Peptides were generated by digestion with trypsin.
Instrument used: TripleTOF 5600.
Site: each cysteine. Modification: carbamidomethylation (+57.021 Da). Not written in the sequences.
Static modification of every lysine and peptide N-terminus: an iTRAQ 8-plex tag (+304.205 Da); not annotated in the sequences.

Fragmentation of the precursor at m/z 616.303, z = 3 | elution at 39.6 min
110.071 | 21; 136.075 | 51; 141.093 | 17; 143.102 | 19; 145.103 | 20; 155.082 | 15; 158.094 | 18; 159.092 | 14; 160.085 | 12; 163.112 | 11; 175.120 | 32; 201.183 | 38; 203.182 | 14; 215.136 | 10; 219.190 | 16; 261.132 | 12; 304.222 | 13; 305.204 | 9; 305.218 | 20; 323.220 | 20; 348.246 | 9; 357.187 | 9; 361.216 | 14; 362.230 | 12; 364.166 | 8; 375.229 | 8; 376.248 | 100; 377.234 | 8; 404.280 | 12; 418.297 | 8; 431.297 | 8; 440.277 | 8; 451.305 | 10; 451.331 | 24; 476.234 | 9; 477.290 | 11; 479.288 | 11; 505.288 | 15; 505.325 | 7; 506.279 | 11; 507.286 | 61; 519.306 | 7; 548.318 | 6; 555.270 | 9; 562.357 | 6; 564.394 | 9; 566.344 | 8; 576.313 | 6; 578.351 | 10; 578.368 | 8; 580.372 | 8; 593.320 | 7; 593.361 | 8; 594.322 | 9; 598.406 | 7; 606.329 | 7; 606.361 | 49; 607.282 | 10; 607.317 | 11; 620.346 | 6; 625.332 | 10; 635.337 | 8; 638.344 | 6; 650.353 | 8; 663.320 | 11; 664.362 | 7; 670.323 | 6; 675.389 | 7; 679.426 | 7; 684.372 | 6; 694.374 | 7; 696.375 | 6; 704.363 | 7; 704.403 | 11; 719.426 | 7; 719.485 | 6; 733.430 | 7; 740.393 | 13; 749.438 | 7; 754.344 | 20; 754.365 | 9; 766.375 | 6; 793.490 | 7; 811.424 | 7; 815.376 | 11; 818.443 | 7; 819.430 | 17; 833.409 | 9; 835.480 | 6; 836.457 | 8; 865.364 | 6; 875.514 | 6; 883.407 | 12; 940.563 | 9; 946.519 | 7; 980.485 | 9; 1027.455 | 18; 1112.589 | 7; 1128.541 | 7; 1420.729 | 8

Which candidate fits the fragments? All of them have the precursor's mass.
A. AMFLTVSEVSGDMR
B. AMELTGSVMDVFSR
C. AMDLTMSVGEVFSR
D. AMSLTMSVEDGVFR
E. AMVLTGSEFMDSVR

Candidate E: AMVLTGSEFMDSVR. In terms of matched b and y ions, the counts are 3 for A, 4 for B, 4 for C, 4 for D and 9 for E.

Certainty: 99%
What each peak is: y1-NH3 158.094, y1 175.120, y3 361.216, b1 376.248, a2 479.288, b2 507.286, a3 578.368, b3 606.361, y5 607.282, y6 754.365, y7 883.407, b7-H2O 946.519, y9 1027.455